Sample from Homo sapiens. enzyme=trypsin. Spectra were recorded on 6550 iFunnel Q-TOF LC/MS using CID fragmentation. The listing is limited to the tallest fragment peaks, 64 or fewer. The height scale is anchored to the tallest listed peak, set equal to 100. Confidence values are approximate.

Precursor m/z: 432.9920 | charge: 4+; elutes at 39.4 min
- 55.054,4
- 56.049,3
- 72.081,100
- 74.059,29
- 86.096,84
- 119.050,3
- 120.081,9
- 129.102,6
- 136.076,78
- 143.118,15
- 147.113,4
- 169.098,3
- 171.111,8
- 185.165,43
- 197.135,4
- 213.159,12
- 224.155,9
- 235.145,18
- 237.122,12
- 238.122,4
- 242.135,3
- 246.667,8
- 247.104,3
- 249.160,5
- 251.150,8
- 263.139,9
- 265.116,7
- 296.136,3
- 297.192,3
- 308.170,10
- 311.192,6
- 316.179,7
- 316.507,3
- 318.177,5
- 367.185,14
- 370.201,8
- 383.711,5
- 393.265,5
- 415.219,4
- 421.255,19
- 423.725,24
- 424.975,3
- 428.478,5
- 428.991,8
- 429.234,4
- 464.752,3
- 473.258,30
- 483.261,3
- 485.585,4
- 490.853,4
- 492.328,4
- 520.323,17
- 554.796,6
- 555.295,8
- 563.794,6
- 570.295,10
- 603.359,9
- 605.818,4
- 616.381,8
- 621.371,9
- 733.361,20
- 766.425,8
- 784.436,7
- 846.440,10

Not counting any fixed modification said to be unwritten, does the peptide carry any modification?
Nope.

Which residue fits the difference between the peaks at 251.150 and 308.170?
Subtraction gives 57.020, which matches the residue mass of glycine (G) (57.021).

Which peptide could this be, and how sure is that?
{"LHGLVTYVIYSHAQK": "high"}

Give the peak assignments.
{"immonium V": 72.081, "immonium L/I": 86.096, "immonium Y": 136.076, "internal-LV-CO": 185.165, "y8++": 473.258, "y1++": 74.059, "y7++": 423.725, "y6": 733.361, "b4": 421.255, "internal-YV-CO": 235.145, "b5": 520.323, "internal-GL-CO": 143.118, "y6++": 367.185, "internal-LV": 213.159, "internal-TY-CO": 237.122, "b3": 308.170, "y7": 846.440, "y5": 570.295, "internal-YV": 263.139, "b6": 621.371, "b6-H2O": 603.359, "b2": 251.150, "internal-GL": 171.111, "y9++ M+1": 555.295, "y9+++": 370.201, "b7-H2O": 766.425, "internal-TY": 265.116, "b7": 784.436, "b6++": 311.192, "y1-H2O": 129.102, "y9++": 554.796, "b7-H2O++": 383.711, "y7-NH3++": 415.219, "y1": 147.113, "a5": 492.328, "y8-NH3++": 464.752, "internal-SHA": 296.136, "y4": 483.261, "y4++": 242.135}

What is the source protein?
Glycine N-acyltransferase (GLYAT, Q6IB77), residues 239 to 253.